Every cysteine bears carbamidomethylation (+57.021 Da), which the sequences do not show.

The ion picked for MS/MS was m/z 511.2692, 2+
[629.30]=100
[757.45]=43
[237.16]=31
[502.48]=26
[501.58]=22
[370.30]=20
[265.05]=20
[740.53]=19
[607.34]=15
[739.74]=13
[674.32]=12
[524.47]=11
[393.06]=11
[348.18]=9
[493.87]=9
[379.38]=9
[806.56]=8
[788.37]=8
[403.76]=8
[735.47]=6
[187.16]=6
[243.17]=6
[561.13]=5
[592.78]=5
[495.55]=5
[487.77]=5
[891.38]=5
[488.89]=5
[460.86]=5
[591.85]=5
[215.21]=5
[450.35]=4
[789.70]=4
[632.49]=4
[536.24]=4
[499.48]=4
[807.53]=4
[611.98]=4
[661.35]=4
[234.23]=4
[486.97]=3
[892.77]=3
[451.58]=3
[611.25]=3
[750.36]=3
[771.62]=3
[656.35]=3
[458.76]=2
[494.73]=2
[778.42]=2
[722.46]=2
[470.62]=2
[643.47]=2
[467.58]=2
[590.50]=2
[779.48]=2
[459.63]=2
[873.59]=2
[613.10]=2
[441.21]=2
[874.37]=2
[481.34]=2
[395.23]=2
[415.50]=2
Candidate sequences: {"TYQPALNKS": "99%"}
Mods: none; Elemental formula: C45H72N12O15; Theoretical neutral mass: 1020.5240 Da; Error: -0.2 ppm; Matched intensity: 55%; Cleavages seen: 5 of 8; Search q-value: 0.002; Species: Lactiplantibacillus plantarum; Cleavage: one end was not made by the enzyme; Residues the ladder does not order: T1-Y2, P4-A5, K8-S9
Fragment annotation: y6 = 629.30, y7 = 757.45, a2 = 237.16, parent-H2O++ = 502.48, y7-H2O++ = 370.30, b2 = 265.05, b6 = 674.32, b3 = 393.06, y3 = 348.18, y7++ = 379.38, b7 = 788.37, b5 = 561.13, y2 = 234.23, y6-H2O = 611.25, b6-H2O = 656.35

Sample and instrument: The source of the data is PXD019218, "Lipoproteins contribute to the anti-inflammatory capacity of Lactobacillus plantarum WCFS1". Species of origin: Lactiplantibacillus plantarum WCFS1. Digestion of the proteins employed trypsin. Tandem mass spectra were obtained on LTQ Orbitrap by means of CID fragmentation. MS2 resolution: low (0.5 m/z tolerance).